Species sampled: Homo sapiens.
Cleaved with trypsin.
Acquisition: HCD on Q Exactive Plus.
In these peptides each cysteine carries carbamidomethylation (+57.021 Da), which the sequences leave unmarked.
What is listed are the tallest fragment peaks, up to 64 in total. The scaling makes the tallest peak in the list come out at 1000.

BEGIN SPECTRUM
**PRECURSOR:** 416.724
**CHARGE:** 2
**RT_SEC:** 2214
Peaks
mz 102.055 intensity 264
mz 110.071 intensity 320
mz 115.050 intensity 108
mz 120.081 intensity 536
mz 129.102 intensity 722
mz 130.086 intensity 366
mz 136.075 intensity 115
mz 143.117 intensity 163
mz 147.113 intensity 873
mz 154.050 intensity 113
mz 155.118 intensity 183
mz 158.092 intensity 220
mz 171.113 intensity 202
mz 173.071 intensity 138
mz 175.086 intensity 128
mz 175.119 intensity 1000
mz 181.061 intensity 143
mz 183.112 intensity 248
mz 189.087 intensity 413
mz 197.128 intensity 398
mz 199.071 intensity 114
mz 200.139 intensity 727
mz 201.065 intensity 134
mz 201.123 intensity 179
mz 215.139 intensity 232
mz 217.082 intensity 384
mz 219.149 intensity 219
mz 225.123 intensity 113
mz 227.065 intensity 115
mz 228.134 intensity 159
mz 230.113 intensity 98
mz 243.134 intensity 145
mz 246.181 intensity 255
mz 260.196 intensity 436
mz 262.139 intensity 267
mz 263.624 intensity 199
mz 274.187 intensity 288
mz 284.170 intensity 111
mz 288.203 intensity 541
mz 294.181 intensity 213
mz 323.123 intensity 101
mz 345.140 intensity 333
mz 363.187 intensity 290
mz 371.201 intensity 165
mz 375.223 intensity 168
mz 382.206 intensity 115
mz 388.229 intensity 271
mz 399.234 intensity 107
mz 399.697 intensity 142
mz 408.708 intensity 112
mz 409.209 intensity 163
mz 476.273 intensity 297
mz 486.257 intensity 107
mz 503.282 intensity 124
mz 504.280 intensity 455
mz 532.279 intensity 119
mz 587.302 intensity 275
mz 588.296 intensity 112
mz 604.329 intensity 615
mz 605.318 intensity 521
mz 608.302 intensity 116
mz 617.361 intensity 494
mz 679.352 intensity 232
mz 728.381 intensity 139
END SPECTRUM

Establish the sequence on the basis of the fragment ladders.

Neutral mass 831.433 Da (precursor m/z 416.724, 2+).

y ions read from the C-terminal end; the starting point is water plus a proton (19.018):
y1 147.113: +128.095 = K
y2 262.139: +115.026 = D
y3 363.187: +101.048 = T
y4 476.273: +113.086 = L/I
y5 605.318: +129.045 = E
Between the last y ion and the whole peptide (MH+): 227.12 = a gap that fits A + R, or L/I + N, or Q + V (order open)

What the steps support is [227.12 Da]ELTDK; they leave the rest open. Read L as L or I.

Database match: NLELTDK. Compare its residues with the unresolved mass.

Gap 227.12 -> NL (227.127)
Total: 831.434 Da calculated, 831.433 Da from the precursor.

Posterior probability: 0.99
Annotation: y1 (147.113), a2 (200.139), y1-H2O (129.102), y5 (605.318), y1-NH3 (130.086), y4 (476.273), y3 (363.187), y5-H2O (587.302), y2 (262.139), imm(E) (102.055), b2 (228.134)